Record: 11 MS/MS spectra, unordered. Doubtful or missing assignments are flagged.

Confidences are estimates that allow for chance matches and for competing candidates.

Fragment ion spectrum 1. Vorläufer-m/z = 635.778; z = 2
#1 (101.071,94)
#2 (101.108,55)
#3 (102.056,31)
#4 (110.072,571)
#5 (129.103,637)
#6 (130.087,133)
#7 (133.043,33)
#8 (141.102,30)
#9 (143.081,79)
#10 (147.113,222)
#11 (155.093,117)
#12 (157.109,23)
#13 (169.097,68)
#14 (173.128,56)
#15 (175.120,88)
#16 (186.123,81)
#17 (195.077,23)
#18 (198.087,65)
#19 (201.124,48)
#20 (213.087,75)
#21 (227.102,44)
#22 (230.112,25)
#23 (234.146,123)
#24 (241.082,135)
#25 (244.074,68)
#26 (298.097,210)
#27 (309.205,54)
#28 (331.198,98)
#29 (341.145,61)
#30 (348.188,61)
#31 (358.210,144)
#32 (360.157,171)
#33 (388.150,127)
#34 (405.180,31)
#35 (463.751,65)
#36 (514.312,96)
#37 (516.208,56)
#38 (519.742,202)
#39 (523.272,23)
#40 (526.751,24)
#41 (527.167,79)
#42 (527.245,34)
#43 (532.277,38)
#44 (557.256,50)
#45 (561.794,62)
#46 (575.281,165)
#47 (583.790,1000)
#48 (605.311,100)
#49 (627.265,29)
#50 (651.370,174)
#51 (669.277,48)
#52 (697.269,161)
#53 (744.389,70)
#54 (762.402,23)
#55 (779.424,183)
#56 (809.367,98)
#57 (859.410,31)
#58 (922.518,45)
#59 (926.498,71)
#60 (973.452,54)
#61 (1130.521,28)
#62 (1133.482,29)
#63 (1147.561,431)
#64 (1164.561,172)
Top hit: HC[Carbamidomethyl]NN[Deamidated]GIPENSK
Posterior probability: 0.98
Bond coverage: 8 of 10 | Precursor neutral mass: 1269.541 Da
Assigned peaks:
* 129.103 = y1-H2O
* 110.072 = imm. H
* 147.113 = y1
* 298.097 = b2
* 697.269 = b6
* 130.087 = y1-NH3
* 234.146 = y2
* 527.167 = b4
* 744.389 = y7
* 348.188 = y3
* 341.145 = internal PEN
* 101.108 = imm. K
* 973.452 = y9
* 557.256 = y5-NH3
* 669.277 = a6
* 133.043 = imm. C(cam)
* 102.056 = imm. E
* 859.410 = y8
* 627.265 = prec-NH3 2+
* 1133.482 = y10

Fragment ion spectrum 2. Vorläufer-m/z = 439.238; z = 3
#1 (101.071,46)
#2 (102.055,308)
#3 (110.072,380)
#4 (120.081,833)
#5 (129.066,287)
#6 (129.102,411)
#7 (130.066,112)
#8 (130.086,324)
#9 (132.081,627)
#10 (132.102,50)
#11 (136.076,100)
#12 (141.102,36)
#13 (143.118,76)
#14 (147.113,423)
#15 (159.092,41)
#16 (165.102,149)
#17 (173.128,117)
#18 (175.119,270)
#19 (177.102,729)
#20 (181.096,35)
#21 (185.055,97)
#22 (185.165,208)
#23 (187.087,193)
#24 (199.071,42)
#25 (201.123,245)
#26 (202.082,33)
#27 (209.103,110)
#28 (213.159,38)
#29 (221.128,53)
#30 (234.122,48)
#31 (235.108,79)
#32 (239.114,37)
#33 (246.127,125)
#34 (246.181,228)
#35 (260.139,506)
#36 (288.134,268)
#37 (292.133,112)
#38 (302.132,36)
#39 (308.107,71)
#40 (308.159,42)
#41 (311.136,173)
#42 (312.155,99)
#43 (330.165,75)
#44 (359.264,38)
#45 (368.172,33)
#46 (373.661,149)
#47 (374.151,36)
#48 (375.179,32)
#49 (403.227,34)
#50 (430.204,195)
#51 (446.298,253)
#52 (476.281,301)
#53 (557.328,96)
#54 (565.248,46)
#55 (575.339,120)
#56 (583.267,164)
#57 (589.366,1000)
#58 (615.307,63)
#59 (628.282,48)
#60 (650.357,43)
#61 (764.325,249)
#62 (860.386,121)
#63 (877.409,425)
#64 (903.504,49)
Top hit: [Carbamidomethyl]-FAHTNIESLVK
Posterior probability: 0.35
Alternatives: FAH[Carbamidomethyl]TNIESLVK (prob. 0.35)
The site of the modification is ambiguous.
Precursor neutral mass: 1314.692 Da
Assigned peaks, assuming the first:
* 120.081 = imm. F
* 177.102 = a1
* 147.113 = y1
* 129.102 = y1-H2O
* 110.072 = imm. H
* 130.086 = y1-NH3
* 102.055 = imm. E
* 446.298 = y4
* 246.181 = y2
* 575.339 = y5
* 312.155 = internal IES-H2O
* 557.328 = y5-H2O
* 330.165 = internal IES
* 903.504 = y8
* 628.282 = b5
* 359.264 = y3

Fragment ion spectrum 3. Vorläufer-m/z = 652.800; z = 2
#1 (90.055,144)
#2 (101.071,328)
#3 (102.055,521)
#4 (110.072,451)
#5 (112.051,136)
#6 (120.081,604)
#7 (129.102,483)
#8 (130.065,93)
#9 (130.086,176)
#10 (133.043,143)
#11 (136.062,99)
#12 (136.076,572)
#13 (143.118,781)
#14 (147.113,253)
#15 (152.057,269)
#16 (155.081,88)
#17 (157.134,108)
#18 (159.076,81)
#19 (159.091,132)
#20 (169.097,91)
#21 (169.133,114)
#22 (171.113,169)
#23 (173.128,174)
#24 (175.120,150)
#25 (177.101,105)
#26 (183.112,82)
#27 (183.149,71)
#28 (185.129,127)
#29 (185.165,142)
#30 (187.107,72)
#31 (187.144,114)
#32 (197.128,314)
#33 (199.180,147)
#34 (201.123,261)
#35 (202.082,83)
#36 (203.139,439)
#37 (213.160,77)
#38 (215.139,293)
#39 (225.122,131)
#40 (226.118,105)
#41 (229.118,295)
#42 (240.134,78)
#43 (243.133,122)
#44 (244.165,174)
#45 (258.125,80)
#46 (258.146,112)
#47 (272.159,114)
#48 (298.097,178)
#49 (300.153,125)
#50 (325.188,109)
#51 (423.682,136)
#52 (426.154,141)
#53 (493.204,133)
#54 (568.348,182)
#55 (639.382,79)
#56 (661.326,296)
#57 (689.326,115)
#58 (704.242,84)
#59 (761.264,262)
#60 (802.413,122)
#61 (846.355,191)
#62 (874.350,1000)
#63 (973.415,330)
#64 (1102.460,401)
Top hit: C[Carbamidomethyl]HQYDGLVELA
Posterior probability: 0.99
Bond coverage: 8 of 10 | Precursor neutral mass: 1303.585 Da | Specificity: one end was not made by the enzyme
Assigned peaks:
* 874.350 = b7
* 136.076 = imm. Y
* 102.055 = imm. E
* 110.072 = imm. H
* 203.139 = y2
* 1102.460 = b9
* 973.415 = b8
* 101.071 = imm. Q
* 761.264 = b6
* 846.355 = a7
* 298.097 = b2
* 90.055 = y1
* 133.043 = a1
* 426.154 = b3
* 185.129 = y2-H2O
* 704.242 = b5

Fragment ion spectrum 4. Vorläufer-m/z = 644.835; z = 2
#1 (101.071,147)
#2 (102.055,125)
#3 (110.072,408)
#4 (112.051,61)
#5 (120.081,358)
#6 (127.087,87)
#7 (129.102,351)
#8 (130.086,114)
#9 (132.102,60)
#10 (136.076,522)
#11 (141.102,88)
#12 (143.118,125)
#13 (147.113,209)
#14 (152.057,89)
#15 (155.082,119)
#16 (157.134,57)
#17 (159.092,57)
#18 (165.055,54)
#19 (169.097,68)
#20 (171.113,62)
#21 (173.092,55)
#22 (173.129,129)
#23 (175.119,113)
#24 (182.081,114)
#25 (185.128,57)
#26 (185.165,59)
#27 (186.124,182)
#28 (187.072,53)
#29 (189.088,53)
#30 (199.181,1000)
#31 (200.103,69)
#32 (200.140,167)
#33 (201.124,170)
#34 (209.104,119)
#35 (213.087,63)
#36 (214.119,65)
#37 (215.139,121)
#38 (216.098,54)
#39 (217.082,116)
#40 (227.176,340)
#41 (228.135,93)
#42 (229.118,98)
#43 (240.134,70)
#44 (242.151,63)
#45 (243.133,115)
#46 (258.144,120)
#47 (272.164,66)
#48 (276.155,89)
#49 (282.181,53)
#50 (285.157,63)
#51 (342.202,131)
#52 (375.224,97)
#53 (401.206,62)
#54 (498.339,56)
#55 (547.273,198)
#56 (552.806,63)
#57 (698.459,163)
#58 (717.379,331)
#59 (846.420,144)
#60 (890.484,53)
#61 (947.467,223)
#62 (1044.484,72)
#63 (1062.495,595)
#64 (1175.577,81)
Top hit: LLDTEGLGDVEK
Posterior probability: 0.99
Bond coverage: 9 of 11 | Precursor neutral mass: 1287.655 Da | Specificity: one end was not made by the enzyme
Assigned peaks:
* 199.181 = a2
* 1062.495 = y10
* 129.102 = y1-H2O
* 227.176 = b2
* 717.379 = y7
* 947.467 = y9
* 147.113 = y1
* 547.273 = y5
* 201.124 = internal LD-CO
* 846.420 = y8
* 342.202 = b3
* 143.118 = internal GL-CO
* 102.055 = imm. E
* 258.144 = y2-H2O
* 217.082 = internal DT
* 130.086 = y1-NH3
* 229.118 = internal LD
* 375.224 = y3
* 228.135 = internal GLG
* 276.155 = y2
* 1175.577 = y11
* 1044.484 = y10-H2O
* 401.206 = internal TEGL
* 171.113 = internal GL
* 189.088 = internal DT-CO
* 187.072 = internal EG

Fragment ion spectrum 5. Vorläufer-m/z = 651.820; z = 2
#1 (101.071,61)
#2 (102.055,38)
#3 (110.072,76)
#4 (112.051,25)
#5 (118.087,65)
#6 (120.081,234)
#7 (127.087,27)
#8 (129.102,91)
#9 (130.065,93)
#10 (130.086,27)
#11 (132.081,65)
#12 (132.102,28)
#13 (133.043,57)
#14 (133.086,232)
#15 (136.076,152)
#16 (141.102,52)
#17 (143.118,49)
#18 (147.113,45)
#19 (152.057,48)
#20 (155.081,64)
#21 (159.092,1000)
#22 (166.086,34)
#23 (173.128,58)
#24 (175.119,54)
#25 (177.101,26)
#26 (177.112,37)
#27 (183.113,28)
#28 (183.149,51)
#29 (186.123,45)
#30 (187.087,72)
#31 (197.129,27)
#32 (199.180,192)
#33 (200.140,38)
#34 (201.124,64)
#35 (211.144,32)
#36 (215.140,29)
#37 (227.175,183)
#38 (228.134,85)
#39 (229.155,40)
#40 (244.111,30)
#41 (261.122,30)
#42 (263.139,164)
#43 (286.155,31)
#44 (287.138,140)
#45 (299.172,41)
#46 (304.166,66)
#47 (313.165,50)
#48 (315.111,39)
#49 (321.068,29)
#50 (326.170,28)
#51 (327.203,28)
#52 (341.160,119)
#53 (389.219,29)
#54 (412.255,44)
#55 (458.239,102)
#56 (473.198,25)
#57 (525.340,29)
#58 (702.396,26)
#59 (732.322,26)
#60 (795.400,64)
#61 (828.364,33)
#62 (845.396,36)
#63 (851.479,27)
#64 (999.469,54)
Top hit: ILLNAC[Carbamidomethyl]C[Carbamidomethyl]PGWV
Posterior probability: 0.70
Precursor neutral mass: 1301.625 Da
Assigned peaks:
* 159.092 = imm. W
* 199.180 = a2
* 227.175 = b2
* 341.160 = internal PGW
* 458.239 = y4
* 304.166 = y2
* 118.087 = y1
* 133.043 = imm. C(cam)
* 999.469 = b9
* 412.255 = internal LLNA
* 299.172 = internal LNA
* 315.111 = internal C[Carbamidomethyl]PG
* 845.396 = b7
* 828.364 = b7-NH3
* 286.155 = y2-H2O
* 525.340 = b5

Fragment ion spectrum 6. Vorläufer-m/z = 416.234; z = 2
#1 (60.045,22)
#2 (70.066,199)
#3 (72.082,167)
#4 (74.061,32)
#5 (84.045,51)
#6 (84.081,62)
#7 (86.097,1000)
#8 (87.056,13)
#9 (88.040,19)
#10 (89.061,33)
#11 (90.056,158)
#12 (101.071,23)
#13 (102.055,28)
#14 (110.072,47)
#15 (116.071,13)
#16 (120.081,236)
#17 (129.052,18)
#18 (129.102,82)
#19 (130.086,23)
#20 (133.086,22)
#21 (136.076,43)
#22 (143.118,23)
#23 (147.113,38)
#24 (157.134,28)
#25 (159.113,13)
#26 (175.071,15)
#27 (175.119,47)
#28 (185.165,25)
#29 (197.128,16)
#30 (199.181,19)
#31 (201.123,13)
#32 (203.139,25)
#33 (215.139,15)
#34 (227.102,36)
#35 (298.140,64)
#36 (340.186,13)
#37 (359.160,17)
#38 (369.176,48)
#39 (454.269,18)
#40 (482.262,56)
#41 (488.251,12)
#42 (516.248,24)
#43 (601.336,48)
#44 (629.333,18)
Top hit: LPEAAFLA
Posterior probability: 0.35
Precursor neutral mass: 830.453 Da
Assigned peaks:
* 86.097 = imm. L/I
* 120.081 = imm. F
* 70.066 = imm. P
* 90.056 = y1
* 298.140 = internal PEA
* 482.262 = b5
* 84.045 = imm. E-H2O
* 601.336 = a6
* 369.176 = internal PEAA
* 227.102 = internal PE
* 102.055 = imm. E
* 203.139 = y2
* 516.248 = internal PEAAF
* 454.269 = a5
* 629.333 = b6
* 340.186 = b3

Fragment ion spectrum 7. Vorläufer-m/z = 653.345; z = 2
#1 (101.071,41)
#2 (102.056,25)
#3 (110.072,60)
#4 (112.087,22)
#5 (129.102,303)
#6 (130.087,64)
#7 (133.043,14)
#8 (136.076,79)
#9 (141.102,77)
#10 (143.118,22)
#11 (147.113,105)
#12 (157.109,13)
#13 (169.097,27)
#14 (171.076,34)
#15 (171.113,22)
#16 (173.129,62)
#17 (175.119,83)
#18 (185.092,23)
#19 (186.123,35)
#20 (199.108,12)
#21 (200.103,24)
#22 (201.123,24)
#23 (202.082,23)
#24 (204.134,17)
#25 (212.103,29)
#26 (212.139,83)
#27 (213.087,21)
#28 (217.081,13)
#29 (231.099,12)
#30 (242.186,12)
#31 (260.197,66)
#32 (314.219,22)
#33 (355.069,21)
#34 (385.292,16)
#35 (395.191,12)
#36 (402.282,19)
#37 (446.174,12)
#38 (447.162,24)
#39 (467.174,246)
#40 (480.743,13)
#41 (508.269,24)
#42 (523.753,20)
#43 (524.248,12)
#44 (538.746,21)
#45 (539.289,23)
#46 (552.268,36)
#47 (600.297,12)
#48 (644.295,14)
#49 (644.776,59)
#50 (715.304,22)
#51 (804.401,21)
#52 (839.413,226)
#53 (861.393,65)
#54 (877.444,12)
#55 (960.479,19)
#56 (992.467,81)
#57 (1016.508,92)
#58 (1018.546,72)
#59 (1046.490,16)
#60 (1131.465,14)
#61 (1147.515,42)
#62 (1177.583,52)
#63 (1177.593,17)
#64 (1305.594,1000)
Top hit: [Carbamidomethyl]-KKDSQIC[Carbamidomethyl]ELK
Posterior probability: 0.25
Alternatives: KK[Carbamidomethyl]DSQIC[Carbamidomethyl]ELK (prob. 0.10)
The site of the modification is ambiguous.
Precursor neutral mass: 1304.675 Da
Assigned peaks, assuming the first:
* 129.102 = y1-H2O
* 147.113 = y1
* 992.467 = y8
* 260.197 = y2
* 130.087 = y1-NH3
* 101.071 = imm. Q
* 552.268 = y9-NH3 2+
* 186.123 = b1
* 102.056 = imm. E
* 314.219 = b2
* 523.753 = b8 2+
* 1046.490 = b8
* 133.043 = imm. C(cam)
* 877.444 = y7
* 242.186 = y2-H2O

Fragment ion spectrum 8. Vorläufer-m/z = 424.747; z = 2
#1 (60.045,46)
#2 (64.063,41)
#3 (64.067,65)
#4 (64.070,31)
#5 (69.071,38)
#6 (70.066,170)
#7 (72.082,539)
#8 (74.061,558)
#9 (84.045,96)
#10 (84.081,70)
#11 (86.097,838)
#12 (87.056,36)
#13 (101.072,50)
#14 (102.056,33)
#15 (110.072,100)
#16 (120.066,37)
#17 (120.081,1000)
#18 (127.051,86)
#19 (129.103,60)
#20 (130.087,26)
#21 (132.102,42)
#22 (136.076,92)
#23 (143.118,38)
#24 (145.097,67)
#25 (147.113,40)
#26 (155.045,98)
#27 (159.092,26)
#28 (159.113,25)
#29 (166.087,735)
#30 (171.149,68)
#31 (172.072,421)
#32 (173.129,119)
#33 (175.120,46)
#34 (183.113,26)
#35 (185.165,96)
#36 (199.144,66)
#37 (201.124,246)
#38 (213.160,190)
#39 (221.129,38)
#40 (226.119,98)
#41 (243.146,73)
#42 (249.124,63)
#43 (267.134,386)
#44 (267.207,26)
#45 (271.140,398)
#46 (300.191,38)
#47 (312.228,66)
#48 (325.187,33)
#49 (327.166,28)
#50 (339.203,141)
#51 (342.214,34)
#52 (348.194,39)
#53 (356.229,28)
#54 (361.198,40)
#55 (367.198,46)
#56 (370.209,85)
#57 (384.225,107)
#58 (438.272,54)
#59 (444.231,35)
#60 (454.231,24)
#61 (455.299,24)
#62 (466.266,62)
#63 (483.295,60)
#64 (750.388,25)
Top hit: GNVIVVTF
Posterior probability: 0.99
Bond coverage: 6 of 7 | Precursor neutral mass: 847.479 Da | Specificity: one end was not made by the enzyme
Assigned peaks:
* 120.081 = imm. F
* 86.097 = imm. L/I
* 166.087 = y1
* 74.061 = imm. T
* 72.082 = imm. V
* 172.072 = b2
* 271.140 = b3
* 267.134 = y2
* 201.124 = internal VT
* 213.160 = internal VI
* 173.129 = internal VT-CO
* 384.225 = b4
* 155.045 = b2-NH3
* 185.165 = internal VI-CO
* 243.146 = a3
* 171.149 = internal VV-CO
* 199.144 = internal VV
* 312.228 = internal VIV
* 249.124 = y2-H2O
* 466.266 = b5-NH3
* 483.295 = b5
* 367.198 = b4-NH3
* 348.194 = y3-H2O
* 300.191 = internal VVT
* 87.056 = imm. N
* 356.229 = a4
* 183.113 = internal VT-H2O
* 455.299 = a5

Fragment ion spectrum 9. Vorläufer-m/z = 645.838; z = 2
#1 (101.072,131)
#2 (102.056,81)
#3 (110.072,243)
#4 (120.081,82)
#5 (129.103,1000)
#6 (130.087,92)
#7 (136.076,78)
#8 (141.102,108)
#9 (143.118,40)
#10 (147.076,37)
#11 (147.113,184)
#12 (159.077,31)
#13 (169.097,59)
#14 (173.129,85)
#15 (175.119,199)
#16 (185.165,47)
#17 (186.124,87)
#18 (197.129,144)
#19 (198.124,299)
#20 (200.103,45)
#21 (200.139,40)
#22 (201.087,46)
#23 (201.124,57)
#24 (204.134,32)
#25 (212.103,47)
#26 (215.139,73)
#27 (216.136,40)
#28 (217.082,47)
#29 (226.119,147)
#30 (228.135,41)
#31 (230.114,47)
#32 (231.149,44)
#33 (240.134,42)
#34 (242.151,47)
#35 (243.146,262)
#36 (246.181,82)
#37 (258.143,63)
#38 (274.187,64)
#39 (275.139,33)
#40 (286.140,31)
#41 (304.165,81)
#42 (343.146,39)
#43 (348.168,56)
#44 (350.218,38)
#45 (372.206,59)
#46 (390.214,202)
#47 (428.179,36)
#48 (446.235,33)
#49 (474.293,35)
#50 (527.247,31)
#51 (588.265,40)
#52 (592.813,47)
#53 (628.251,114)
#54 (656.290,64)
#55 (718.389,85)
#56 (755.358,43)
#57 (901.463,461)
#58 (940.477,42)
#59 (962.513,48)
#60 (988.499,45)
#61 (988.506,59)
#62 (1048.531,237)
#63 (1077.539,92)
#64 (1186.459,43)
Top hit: [Carbamidomethyl]-GKFPNSEVEVK
Posterior probability: 0.55
Alternatives: GK[Carbamidomethyl]FPNSEVEVK (prob. 0.15)
The site of the modification is ambiguous.
Precursor neutral mass: 1289.661 Da
Assigned peaks, assuming the first:
* 129.103 = y1-H2O
* 901.463 = y8
* 243.146 = b2
* 1048.531 = y9
* 390.214 = b3
* 147.113 = y1
* 226.119 = b2-NH3
* 130.087 = y1-NH3
* 246.181 = y2
* 120.081 = imm. F
* 102.056 = imm. E
* 656.290 = internal PNSEVE
* 372.206 = b3-H2O
* 428.179 = internal PNSE
* 474.293 = y4
* 527.247 = internal PNSEV

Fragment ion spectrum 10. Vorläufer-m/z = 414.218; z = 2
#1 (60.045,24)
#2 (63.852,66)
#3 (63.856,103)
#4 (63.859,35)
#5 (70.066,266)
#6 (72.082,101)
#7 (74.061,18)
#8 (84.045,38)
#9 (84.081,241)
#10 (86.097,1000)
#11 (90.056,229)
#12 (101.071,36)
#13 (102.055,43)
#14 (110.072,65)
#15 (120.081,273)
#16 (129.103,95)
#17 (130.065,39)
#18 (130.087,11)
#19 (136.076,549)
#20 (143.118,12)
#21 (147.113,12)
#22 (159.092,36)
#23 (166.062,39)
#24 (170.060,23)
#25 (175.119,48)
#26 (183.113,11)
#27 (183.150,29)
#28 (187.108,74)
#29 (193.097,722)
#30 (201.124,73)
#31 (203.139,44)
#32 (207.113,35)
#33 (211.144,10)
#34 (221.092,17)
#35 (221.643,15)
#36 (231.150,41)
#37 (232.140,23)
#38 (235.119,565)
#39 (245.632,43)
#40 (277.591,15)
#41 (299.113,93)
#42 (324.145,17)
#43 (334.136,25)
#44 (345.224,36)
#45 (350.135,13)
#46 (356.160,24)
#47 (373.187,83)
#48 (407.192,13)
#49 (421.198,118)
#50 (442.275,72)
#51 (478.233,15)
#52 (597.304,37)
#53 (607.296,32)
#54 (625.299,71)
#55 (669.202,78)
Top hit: KYDAFLA
Posterior probability: 0.45
Precursor neutral mass: 826.421 Da
Assigned peaks:
* 86.097 = imm. L/I
* 136.076 = imm. Y
* 120.081 = imm. F
* 84.081 = imm. K-NH3
* 90.056 = y1
* 625.299 = b5
* 203.139 = y2
* 597.304 = a5
* 607.296 = b5-H2O
* 478.233 = b4
* 350.135 = internal YDA
* 407.192 = b3

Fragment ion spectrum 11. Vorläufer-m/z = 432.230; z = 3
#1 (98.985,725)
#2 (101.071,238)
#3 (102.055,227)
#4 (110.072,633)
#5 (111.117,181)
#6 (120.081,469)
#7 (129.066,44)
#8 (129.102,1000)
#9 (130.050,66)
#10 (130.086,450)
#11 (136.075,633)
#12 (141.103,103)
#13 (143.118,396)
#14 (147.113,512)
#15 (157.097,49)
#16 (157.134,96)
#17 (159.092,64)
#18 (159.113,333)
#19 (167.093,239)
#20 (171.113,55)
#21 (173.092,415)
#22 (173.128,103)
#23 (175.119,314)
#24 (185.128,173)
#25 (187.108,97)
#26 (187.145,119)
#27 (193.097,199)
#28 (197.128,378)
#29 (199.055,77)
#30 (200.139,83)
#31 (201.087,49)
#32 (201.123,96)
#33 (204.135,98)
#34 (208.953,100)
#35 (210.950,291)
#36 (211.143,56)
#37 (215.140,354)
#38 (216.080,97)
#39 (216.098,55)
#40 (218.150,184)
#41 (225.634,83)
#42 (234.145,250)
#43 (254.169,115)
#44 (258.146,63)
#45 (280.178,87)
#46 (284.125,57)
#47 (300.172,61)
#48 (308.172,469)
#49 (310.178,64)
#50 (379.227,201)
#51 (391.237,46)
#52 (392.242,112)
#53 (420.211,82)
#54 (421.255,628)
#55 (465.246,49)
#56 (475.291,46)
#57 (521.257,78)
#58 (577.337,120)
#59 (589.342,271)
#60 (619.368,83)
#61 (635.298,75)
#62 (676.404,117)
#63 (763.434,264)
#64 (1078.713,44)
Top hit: [Carbamidomethyl]-HLIPAANTGESK
Posterior probability: 0.60
Alternatives: H[Carbamidomethyl]LIPAANTGESK (prob. 0.15)
The site of the modification is ambiguous.
Precursor neutral mass: 1293.668 Da
Assigned peaks, assuming the first:
* 129.102 = y1-H2O
* 110.072 = imm. H
* 421.255 = b3
* 147.113 = y1
* 308.172 = b2
* 130.086 = y1-NH3
* 173.092 = y3-H2O 2+
* 589.342 = b5
* 234.145 = y2
* 167.093 = a1
* 102.055 = imm. E
* 280.178 = a2
* 420.211 = y4
* 521.257 = y5
* 635.298 = y6

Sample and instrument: The origin of the sample is Mus musculus. The study asks how deficiency of insulin-degrading enzyme (IDE) affects protein homeostasis and the unfolded protein response in pancreatic beta cells. Islets from three IDE knockout and three wild-type non-obese diabetic (NOD) mice were compared by label-free proteomics, each sample injected three times. The peptides result from digestion with trypsin. Tandem mass spectra were obtained on timsTOF. Fragments with a clear isotope pattern were recalculated as singly charged ions.